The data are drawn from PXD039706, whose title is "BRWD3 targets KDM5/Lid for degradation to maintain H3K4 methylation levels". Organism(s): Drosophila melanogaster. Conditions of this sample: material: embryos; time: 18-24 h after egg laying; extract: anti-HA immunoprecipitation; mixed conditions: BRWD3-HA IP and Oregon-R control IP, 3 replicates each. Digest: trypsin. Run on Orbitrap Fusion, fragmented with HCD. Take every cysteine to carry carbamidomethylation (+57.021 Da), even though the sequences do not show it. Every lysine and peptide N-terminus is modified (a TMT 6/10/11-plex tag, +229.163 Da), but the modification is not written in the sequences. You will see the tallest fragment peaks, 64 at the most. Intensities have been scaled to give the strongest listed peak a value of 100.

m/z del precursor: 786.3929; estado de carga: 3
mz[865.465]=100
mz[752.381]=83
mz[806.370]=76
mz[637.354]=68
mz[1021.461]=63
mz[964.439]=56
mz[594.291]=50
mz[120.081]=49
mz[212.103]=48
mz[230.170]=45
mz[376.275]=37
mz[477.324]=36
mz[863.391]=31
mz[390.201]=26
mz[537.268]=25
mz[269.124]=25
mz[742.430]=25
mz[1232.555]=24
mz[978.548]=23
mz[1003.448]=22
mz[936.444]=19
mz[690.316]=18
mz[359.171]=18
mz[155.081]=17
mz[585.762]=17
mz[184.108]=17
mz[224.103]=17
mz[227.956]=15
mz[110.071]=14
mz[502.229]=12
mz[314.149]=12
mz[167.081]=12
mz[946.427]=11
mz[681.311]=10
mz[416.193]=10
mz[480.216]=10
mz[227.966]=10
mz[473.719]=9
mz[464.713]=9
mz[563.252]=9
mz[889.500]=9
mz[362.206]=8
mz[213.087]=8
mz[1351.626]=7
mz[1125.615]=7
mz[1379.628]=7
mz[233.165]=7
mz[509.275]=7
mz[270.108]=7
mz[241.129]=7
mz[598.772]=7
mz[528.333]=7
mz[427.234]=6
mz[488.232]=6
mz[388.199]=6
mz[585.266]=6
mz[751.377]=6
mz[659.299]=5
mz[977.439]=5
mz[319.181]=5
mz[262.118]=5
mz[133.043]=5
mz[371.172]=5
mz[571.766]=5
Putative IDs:
1. CFGPDGTGPNFILDCTK (confidence 0.99)
Mods: only the fixed ones | Theoretical neutral mass: 2356.1597 Da | Precursor error: -1.2 ppm | Intensity explained: 79% | Bonds covered: 14 of 16 | Observed mass: 2356.157 Da | Cleavage: one end was not made by the enzyme
Annotation: F immonium at 120.081, C(cam) immonium at 133.043, int(GP) at 155.081, int(PN-CO) at 184.108, int(PN) at 212.103, int(PD) at 213.087, cleaved tag at 230.170, int(NF) at 262.118, int(GPN) at 269.124, int(GPD) at 270.108, y(3)^2 at 319.181, int(PNF) at 359.171, a(1) at 362.206, y(1) at 376.275, b(1) at 390.201, int(GPNF) at 416.193, y(2) at 477.324, a(2) at 509.275, b(2) at 537.268, b(3) at 594.291, y(3) at 637.354, y(4) at 752.381, b(5) at 806.370, b(6) at 863.391, y(5) at 865.465, a(7) at 936.444, b(7)-H2O at 946.427, b(7) at 964.439, y(6) at 978.548, b(8)-H2O at 1003.448, b(8) at 1021.461, y(7) at 1125.615, b(10) at 1232.555, a(11) at 1351.626, b(11) at 1379.628